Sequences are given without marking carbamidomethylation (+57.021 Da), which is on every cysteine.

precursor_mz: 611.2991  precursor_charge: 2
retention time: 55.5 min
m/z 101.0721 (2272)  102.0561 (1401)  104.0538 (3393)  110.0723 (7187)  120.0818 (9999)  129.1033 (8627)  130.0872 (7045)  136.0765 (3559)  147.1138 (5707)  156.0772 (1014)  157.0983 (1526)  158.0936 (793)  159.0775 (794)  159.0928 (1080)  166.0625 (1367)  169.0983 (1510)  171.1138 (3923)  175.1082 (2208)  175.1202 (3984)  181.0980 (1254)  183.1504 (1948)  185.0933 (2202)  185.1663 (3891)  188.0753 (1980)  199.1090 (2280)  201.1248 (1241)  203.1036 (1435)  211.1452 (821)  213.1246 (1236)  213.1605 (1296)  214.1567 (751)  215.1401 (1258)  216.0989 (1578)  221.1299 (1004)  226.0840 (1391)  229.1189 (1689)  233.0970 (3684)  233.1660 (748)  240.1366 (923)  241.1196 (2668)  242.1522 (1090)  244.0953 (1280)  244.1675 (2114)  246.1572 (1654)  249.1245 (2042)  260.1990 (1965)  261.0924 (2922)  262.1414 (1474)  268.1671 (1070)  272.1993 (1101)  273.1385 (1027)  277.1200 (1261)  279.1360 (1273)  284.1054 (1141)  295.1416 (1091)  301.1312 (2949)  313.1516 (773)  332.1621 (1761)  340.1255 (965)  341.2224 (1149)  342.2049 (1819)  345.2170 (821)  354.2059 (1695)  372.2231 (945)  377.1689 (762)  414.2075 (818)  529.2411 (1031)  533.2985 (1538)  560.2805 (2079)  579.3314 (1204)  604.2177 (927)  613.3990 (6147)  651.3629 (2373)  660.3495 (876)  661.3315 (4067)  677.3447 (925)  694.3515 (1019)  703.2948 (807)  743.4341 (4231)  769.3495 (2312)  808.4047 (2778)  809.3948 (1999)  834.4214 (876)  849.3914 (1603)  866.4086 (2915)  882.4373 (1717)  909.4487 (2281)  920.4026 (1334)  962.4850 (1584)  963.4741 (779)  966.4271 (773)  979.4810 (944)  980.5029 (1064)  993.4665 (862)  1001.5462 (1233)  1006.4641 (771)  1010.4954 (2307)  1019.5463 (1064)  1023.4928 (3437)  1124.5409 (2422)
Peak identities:
175.1202 → y1 +R
246.1572 → y2 +A
560.2805 → y5 +GQE
661.3315 → y6 +T
808.4047 → y7 +F
909.4487 → y8 +T
1023.4928 → y9 +N
1124.5409 → y10 +T
199.1090 → b2 +PT
313.1516 → b3 +N
158.0936 → y1-NH3
1006.4641 → y9-NH3
181.0980 → b2-H2O
295.1416 → b3-H2O
171.1138 → a2
101.0721 → immonium Q
102.0561 → immonium E
120.0818 → immonium F
Sequences that fit:
- PTNTFTGQEAR (confidence 0.99)
Calculated monoisotopic mass: 1220.5786 Da | Error: +4.2 ppm | Intensity explained: 23% | Bonds covered: 8 of 10 | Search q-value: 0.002 | Source protein: Cytochrome b-c1 complex subunit 2, mitochondrial (QCR2, P83782) | Residues: 221-231 | Organism: Candida albicans | Cleavage: one end was not made by the enzyme | Residues the ladder does not order: G7-E9

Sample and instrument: The sample was prepared from Candida albicans. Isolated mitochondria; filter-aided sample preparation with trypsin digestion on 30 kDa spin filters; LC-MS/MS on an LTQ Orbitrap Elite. Proteolytic enzyme: trypsin. MS/MS on LTQ Orbitrap Elite, fragmentation by HCD.